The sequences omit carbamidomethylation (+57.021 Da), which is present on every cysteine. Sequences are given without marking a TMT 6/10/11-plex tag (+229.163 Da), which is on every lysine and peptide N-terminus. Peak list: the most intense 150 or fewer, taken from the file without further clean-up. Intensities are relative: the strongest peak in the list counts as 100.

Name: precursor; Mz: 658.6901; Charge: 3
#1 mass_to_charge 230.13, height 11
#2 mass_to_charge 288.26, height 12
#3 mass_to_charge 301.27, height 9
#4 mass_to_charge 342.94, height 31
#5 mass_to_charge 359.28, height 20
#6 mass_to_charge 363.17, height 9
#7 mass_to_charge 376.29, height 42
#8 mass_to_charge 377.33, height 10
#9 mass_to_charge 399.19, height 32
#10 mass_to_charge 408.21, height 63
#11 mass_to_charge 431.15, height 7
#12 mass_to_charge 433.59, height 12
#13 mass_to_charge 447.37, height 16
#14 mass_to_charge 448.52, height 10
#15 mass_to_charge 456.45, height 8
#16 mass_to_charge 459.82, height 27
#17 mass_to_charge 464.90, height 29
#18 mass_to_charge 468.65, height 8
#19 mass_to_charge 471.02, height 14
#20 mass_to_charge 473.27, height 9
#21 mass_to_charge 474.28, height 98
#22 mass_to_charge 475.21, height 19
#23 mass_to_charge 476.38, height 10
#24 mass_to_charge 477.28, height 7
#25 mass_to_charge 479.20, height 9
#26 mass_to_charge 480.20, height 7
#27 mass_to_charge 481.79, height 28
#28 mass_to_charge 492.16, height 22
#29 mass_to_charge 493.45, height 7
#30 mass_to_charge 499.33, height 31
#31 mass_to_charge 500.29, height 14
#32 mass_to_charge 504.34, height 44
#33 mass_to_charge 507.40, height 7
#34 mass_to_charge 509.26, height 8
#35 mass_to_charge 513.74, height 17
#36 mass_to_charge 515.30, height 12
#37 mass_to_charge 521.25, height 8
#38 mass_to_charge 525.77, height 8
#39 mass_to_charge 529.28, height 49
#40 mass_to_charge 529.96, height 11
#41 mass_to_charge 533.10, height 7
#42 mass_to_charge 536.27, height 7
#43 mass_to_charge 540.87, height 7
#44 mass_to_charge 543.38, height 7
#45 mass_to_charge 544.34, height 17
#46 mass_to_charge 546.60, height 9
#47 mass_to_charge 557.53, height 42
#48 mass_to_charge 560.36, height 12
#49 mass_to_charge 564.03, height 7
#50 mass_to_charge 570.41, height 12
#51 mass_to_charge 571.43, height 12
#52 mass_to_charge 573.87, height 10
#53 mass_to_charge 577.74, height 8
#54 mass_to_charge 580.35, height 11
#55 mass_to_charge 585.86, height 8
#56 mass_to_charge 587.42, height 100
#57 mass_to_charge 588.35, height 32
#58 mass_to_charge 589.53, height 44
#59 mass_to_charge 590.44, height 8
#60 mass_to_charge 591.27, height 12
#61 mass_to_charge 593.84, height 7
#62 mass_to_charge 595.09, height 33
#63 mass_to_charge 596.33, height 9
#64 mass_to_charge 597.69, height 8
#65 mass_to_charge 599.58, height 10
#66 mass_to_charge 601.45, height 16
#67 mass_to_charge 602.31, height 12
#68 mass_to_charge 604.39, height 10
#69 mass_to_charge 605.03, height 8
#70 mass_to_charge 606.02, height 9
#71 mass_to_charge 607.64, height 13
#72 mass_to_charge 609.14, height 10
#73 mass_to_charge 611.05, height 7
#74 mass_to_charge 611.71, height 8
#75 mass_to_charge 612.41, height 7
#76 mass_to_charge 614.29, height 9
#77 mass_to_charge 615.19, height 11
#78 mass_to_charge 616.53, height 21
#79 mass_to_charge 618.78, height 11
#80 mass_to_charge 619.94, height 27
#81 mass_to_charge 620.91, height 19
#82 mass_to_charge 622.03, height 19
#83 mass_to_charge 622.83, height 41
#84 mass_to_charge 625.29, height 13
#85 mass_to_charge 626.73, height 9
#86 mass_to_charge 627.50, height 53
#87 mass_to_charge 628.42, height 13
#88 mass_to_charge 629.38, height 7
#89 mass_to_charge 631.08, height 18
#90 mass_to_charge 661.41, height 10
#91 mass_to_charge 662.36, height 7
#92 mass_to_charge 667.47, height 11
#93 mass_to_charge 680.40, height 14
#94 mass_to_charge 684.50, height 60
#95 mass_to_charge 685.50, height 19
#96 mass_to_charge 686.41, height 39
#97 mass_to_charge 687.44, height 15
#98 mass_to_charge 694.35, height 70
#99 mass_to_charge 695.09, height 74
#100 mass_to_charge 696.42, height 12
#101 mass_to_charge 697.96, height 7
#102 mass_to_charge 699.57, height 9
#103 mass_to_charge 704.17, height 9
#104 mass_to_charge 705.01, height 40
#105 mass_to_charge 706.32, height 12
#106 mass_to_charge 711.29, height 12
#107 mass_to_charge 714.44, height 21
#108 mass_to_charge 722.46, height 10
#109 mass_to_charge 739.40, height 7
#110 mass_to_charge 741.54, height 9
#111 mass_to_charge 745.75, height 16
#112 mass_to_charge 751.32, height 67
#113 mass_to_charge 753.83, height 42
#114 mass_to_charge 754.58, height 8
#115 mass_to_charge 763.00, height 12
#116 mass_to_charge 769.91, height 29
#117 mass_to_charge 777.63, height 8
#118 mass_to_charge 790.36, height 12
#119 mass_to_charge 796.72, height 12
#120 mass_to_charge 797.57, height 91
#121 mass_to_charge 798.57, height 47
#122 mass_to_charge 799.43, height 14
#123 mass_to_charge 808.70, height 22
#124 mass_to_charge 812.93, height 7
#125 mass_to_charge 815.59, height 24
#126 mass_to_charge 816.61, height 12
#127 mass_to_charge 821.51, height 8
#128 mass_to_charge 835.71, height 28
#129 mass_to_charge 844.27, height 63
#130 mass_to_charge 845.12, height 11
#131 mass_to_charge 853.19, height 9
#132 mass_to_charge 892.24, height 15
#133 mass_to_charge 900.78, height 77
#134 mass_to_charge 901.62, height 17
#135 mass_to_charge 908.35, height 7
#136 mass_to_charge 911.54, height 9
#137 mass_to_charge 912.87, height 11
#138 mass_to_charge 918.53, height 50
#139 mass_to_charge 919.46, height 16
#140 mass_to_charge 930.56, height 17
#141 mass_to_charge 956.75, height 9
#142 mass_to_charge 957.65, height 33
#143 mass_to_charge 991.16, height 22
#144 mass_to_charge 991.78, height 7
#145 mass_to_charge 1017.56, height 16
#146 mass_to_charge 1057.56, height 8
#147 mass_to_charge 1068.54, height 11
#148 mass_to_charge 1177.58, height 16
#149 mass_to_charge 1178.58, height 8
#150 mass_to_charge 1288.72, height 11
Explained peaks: y5 (587.42); y4 (474.28); b6 (797.57); b15^2 (900.78); b11^2 (694.35); b12^2 (751.32); b14^2 (844.27); b5 (684.50); b4 (627.50); b6 isotope (798.57); y10^2 (589.53); y6 (686.41); b7 (957.65); y5 isotope (588.35); b3 (499.33); y7 (815.59); b13^2 (808.70); y3 (359.28); y4 isotope (475.21); b5 isotope (685.50); y8 (930.56); y10 (1177.58); y9 (1017.56); y6 isotope (687.44); b4 isotope (628.42); y5-NH3 (570.41); y2 (288.26); b9^2 or y10-H2O^2 (580.35); b10 (1288.72); b5-NH3 (667.47); y9^2 (509.26); y10 isotope (1178.58)
Call: LGVQGLCSDEVLDALR (prob. 0.99)
Mass error: +1.5 ppm; Explained intensity: 39%; Cleavages seen: 13 of 15; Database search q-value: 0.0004

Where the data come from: Organism(s): Pelagomonas calceolata. The sample: strain: CCMP1756; material: cells; medium: Aquil synthetic seawater; mixed conditions: iron replete, deplete and resupply at high and low light, day and night, plus pooled reference; fraction: 9. Digested with trypsin. Acquisition details: instrument LTQ Orbitrap Velos, fragmentation CID. Fragment m/z values are accurate only to about 0.5.